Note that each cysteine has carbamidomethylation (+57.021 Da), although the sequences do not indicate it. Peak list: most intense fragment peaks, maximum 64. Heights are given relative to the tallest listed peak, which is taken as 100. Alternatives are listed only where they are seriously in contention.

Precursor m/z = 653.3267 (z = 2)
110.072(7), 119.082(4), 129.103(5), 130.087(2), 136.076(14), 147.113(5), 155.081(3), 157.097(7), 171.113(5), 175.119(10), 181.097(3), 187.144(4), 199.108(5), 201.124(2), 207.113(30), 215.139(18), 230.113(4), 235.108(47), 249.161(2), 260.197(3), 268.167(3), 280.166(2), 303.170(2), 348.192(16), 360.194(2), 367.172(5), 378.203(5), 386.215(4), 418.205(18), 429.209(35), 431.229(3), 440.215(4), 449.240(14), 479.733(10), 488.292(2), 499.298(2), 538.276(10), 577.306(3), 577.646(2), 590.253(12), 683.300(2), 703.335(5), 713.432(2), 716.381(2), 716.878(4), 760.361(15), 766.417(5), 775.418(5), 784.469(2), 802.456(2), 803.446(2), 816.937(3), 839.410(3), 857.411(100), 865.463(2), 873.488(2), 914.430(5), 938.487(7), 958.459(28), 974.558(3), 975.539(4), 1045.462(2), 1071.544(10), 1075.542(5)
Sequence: AYITPGLGDAGDR (very strong)
Precursor mass error: +2.1 ppm | Bond coverage: 8 of 12 | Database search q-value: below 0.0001 | Protein: Uracil phosphoribosyltransferase (upp, P67395) | Stretches of unproven order: A1-Y2, G8-D9, A10-D12
Peak identities: y9 = 857.41 | b2 = 235.11 | y9++ = 429.21 | a2 = 207.11 | y10 = 958.46 | internal IT = 215.14 | y4 = 418.21 | b3 = 348.19 | y8 = 760.36 | b4 = 449.24 | imm Y = 136.08 | y6 = 590.25 | y11 = 1071.54 | y1 = 175.12 | y10++ = 479.73 | internal GL = 171.11 | internal YIT = 378.20 | y7 = 703.34 | internal TP = 199.11 | internal IT-CO = 187.14 | internal PGLGD = 440.22 | internal PG = 155.08 | internal PGL = 268.17 | b4-H2O = 431.23 | internal TP-H2O = 181.10 | internal YIT-H2O = 360.19

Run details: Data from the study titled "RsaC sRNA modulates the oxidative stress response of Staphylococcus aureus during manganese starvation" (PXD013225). The biological material was derived from Staphylococcus aureus. Experimental condition: material: cytoplasmic proteins; method: label-free nanoLC-MS/MS. Peptides were generated by digestion with trypsin.